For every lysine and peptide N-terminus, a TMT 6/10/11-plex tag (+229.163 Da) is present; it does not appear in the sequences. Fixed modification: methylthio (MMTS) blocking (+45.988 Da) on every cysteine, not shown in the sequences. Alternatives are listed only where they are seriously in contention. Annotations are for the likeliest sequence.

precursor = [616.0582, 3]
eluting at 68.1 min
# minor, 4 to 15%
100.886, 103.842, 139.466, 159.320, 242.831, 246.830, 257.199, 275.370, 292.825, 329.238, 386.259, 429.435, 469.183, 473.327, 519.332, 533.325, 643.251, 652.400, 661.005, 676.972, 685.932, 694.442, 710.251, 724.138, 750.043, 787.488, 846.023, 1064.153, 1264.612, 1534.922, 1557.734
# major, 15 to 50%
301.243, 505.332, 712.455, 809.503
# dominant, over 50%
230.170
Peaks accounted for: 473.33 y2 +KP | 712.46 y5 +PAA | 809.50 y6 +P | 329.24 b1 +V | 386.26 b2 +G | 533.33 b3 +F | 519.33 b5(2+) +FK | 301.24 a1 | 505.33 a3 | 652.40 internal FFK | 694.44 internal PPAAK | 230.17 cleaved tag
Potential peptides: {"VGFFKPPAAKP": "high, 99%"}
Theoretical neutral mass: 1845.1485 Da; Mass error: +2.3 ppm; Share of listed intensity explained: 56%; Bond coverage: 6 of 10; Order not fixed by the main ion series: F4-K5, P7-A9, K10-P11

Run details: The sample derives from Oryctolagus cuniculus. Sample details: strain: New Zealand White; material: left ventricular myocardium; tmt channels: daunorubicin-treated and saline control, 3 animals each. Protease used: trypsin. Mass spectrometer Q Exactive, fragmentation HCD.